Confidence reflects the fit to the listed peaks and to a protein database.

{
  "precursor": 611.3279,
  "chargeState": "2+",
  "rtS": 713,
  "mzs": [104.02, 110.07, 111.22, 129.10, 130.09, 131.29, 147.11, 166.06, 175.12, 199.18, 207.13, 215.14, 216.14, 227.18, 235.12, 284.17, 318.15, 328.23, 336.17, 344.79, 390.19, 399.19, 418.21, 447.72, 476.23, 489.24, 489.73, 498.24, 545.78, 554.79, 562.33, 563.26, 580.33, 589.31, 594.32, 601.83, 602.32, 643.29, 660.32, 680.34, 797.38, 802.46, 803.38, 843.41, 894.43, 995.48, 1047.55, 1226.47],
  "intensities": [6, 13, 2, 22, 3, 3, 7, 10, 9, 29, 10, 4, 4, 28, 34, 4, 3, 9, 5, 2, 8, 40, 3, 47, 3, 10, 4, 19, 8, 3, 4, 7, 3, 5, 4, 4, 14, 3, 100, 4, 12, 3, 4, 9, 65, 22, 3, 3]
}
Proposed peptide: ILTPHPGEMAR
Probability correct: 99%
Calculated monoisotopic mass: 1220.6336 Da
Mass error: +6.3 ppm
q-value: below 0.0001
Neutral mass: 1220.641 Da
Residues the ladder does not order: G7-A10
Ion assignments:
110.07 → imm. H
175.12 → y_1+
199.18 → a_2+
207.13 → PH-CO internal
215.14 → LT internal
227.18 → b_2+
235.12 → PH internal
328.23 → b_3+
336.17 → TPH internal
390.19 → y_7-H2O++
399.19 → y_7++
447.72 → y_8++
489.24 → y_9-H2O++
489.73 → y_9-NH3++
498.24 → y_9++
545.78 → y_10-H2O++
562.33 → b_5+
563.26 → y_5+
602.32 → parent-H2O++
643.29 → y_6-NH3+
660.32 → y_6+
797.38 → y_7+
894.43 → y_8+
995.48 → y_9+

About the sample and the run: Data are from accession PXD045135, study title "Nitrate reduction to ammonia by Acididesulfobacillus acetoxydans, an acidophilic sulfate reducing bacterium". The sample is from Acididesulfobacillus acetoxydans. Sample details: strain: DSM 29876; material: cells; medium: anoxic basal medium with glycerol and yeast extract; time: mid-exponential phase; treatment: nitrate as electron acceptor (20 mM nitrate). Proteins were cut into peptides with trypsin. Instrument used: Orbitrap Exploris 480. Fragmentation used: HCD.